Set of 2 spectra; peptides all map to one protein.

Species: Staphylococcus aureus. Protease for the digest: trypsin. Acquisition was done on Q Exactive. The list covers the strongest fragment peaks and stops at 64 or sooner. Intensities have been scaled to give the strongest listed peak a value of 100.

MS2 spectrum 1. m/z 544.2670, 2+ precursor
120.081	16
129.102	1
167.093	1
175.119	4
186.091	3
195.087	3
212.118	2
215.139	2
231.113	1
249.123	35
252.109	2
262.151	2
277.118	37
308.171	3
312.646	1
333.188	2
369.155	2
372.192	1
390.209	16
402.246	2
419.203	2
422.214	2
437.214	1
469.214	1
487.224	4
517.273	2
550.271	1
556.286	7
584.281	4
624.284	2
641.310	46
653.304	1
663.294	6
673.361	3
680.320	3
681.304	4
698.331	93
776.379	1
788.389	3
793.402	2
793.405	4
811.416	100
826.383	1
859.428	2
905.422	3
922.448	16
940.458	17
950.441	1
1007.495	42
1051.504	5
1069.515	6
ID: FELGHNGASR - confident
Identified fragments: {"120.081": "Imm-F", "167.093": "internal-GH-CO", "175.119": "y1", "195.087": "internal-GH", "249.123": "a2", "252.109": "internal-HN", "262.151": "y2", "277.118": "b2", "308.171": "internal-LGH", "312.646": "y6-NH3²⁺", "333.188": "y3", "372.192": "b3-H2O", "422.214": "internal-LGHN", "437.214": "internal-ELGH", "487.224": "y5-NH3", "556.286": "a5", "584.281": "b5", "624.284": "y6-NH3", "641.310": "y6", "680.320": "b6-H2O", "681.304": "b6-NH3", "698.331": "b6", "793.405": "y8-H2O", "811.416": "y8", "826.383": "b8", "922.448": "y9-H2O", "940.458": "y9"}

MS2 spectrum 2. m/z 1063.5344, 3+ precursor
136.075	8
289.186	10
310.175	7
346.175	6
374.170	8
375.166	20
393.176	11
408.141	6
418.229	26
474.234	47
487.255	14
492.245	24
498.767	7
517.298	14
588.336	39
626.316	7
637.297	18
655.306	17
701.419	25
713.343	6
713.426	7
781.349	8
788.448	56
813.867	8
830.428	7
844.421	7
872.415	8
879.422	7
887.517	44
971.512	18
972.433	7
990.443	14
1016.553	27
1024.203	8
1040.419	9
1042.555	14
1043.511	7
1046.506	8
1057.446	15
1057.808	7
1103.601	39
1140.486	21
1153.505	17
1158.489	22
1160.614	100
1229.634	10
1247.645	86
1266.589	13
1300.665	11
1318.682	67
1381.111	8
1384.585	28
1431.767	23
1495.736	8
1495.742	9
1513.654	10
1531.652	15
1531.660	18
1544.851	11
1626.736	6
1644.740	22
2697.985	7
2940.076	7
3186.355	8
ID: GAYTVYGSEETPEFLLLASGSEVSLAVEAAK - confident
Identified fragments: {"136.075": "Imm-Y", "289.186": "y3", "374.170": "internal-PEF", "375.166": "b4-H2O", "393.176": "b4", "418.229": "y4", "474.234": "b5-H2O", "487.255": "internal-PEFL", "492.245": "b5", "517.298": "y5", "588.336": "y6", "637.297": "b6-H2O", "655.306": "b6", "701.419": "y7", "713.426": "internal-PEFLLL", "781.349": "b8-H2O", "788.448": "y8", "887.517": "y9", "1016.553": "y10", "1057.446": "b10", "1103.601": "y11", "1140.486": "b11-H2O", "1158.489": "b11", "1160.614": "y12", "1229.634": "y13-H2O", "1247.645": "y13", "1300.665": "y14-H2O", "1318.682": "y14", "1384.585": "b13", "1431.767": "y15", "1513.654": "b14-H2O", "1531.660": "b14", "1544.851": "y16", "1626.736": "b15-H2O", "1644.740": "b15"}

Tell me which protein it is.
Transketolase (tkt, P66962).

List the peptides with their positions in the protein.
FELGHNGASR (347-356), GAYTVYGSEETPEFLLLASGSEVSLAVEAAK (539-569).

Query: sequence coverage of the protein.
The covered part amounts to 41 of 662 residues (6%).